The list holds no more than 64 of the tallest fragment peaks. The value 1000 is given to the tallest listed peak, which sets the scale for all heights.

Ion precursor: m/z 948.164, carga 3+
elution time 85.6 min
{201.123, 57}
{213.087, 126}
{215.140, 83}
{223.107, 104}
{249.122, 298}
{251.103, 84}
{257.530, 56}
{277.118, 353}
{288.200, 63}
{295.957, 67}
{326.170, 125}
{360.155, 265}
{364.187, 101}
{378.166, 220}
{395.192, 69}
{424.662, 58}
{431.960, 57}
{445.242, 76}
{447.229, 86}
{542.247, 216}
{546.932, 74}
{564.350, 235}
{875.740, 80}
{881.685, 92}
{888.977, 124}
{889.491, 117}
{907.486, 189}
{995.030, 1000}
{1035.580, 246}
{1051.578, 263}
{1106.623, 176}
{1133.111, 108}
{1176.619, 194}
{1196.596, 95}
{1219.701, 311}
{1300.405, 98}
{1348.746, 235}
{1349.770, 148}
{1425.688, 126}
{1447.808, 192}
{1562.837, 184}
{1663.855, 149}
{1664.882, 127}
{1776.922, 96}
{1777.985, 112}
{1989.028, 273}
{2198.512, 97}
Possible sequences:
1. FETLSYLPDLTDVELAKEVDYLLR (0.99)
Cleavages seen: 15 of 23
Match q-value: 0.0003
Measured neutral mass: 2841.470 Da
Residues the ladder does not order: F1-E2, P8-T11, E18-D20, Y21-L22, L23-R24
Peak labels:
y2 +LR 288.200
y4 +YL 564.350
y7 +EVD 907.486
y8 +K 1035.580
y9 +A 1106.623
y10 +L 1219.701
y11 +E 1348.746
y12 +V 1447.808
y13 +D 1562.837
y17 2+ 995.030
y18 2+ +L 1051.578
y19 2+ +Y 1133.111
y20 2+ +S 1176.619
b2 +FE 277.118
b3 +T 378.166
y7-H2O 2+ 445.242
b3-H2O 360.155
a2 249.122
int(LS) 201.123
int(PD) 213.087
int(TL) 215.140
int(SY-CO) 223.107
int(SY) 251.103
int(LPD) 326.170
int(LSY) 364.187
int(PDLTD) 542.247

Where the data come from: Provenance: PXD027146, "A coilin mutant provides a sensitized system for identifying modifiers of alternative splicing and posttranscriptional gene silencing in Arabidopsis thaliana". This sample is of Arabidopsis thaliana origin. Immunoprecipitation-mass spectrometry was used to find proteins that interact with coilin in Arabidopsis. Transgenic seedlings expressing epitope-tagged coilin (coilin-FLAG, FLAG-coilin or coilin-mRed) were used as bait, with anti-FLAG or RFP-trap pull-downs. Proteins were subjected to digestion with trypsin. Instrument: Q Exactive, HCD.